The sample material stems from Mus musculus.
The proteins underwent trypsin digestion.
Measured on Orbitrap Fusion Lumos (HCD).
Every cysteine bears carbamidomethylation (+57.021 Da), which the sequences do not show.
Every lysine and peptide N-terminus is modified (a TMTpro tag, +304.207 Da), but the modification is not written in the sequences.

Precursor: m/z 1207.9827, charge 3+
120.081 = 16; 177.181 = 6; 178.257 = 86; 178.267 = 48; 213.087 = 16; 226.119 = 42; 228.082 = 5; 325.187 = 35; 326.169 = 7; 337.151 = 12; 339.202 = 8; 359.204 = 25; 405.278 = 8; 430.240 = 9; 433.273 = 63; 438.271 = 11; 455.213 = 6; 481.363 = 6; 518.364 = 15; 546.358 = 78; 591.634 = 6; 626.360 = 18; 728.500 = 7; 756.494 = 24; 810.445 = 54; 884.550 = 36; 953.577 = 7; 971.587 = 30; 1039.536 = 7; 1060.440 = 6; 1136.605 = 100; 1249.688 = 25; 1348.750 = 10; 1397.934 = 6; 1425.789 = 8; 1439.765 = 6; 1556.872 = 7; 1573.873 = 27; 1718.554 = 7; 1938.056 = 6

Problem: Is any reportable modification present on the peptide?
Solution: No, none.

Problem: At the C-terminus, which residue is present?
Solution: Arginine, R.

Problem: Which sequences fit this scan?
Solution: {"QIPLQSPDLEFGSGFQPQVLPTQPSPVAPSR": "near certain"}

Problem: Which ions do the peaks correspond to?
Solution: 1136.605 -> y11 | 546.358 -> b2 | 433.273 -> b1 | 810.445 -> y8 | 226.119 -> internal QP | 884.550 -> b5 | 325.187 -> internal PQV | 971.587 -> b6 | 1573.873 -> y15 | 359.204 -> y3 | 1249.688 -> y12 | 756.494 -> b4 | 626.360 -> y6 | 213.087 -> internal PD | 120.081 -> immonium F | 518.364 -> a2 | 438.271 -> internal PQVL | 1348.750 -> y13 | 430.240 -> y4 | 339.202 -> internal PLQ | 405.278 -> a1 | 1425.789 -> b10 | 953.577 -> b6-H2O | 728.500 -> a4 | 326.169 -> internal PDL | 455.213 -> internal PDLE

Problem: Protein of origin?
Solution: ER membrane protein complex subunit 1 (Emc1, Q8C7X2), residues 259 to 289.

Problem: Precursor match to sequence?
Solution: A theoretical m/z of 1207.9794 puts the error at +2.7 ppm.

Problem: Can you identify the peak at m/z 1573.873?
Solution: m/z 1573.873 is assigned as y15, that is, the last 15 residues (PQVLPTQPSPVAPSR), charge 1+.